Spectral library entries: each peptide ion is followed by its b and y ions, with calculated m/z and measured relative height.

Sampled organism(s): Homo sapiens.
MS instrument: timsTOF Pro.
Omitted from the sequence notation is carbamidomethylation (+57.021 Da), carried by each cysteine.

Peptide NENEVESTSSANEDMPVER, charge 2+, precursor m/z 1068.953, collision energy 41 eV
304.162	100	y2
487.178	75	b4
500.283	67	y4
631.323	49	y5
715.289	57	b6
802.321	57	b7
1147.505	41	y10
1234.537	76	y11
1335.584	81	y12

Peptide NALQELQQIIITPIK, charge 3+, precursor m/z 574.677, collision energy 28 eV
299.171	100	b3
357.250	72	y3
458.297	44	y4
556.273	56	b5
571.381	38	y5
669.357	80	b6
684.465	68	y6
797.415	10	b7
925.474	90	b8
925.608	87	y8
1038.558	82	b9
1053.667	38	y9

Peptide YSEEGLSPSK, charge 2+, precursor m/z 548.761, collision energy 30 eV
251.103	64	b2
331.198	73	y3
380.145	36	b3
418.230	100	y4
509.188	40	b4
531.314	41	y5
588.335	71	y6
717.378	51	y7
846.420	19	y8
933.452	85	y9

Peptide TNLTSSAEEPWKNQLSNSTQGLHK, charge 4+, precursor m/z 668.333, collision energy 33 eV
216.098	53	b2
284.172	62	y2
329.182	43	b3
430.230	15	b4
442.733	45	y8++
454.277	70	y4
486.249	61	y9++
542.791	59	y10++
582.336	100	y5
604.294	40	b6
683.383	51	y6
727.889	78	y13++
729.847	80	b13++
770.416	28	y7
793.876	56	b14++
804.373	39	b8
820.929	63	y14++
869.455	50	y15++
884.458	58	y8
933.977	37	y16++
971.490	91	y9
998.498	45	y17++
1030.469	13	b10
1034.016	51	y18++
1077.532	81	y19++
1084.575	42	y10
1121.048	84	y20++
1212.633	6	y11

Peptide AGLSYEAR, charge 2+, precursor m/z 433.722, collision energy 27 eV
375.199	75	y3
538.262	51	y4
625.294	100	y5
738.378	47	y6
795.400	75	y7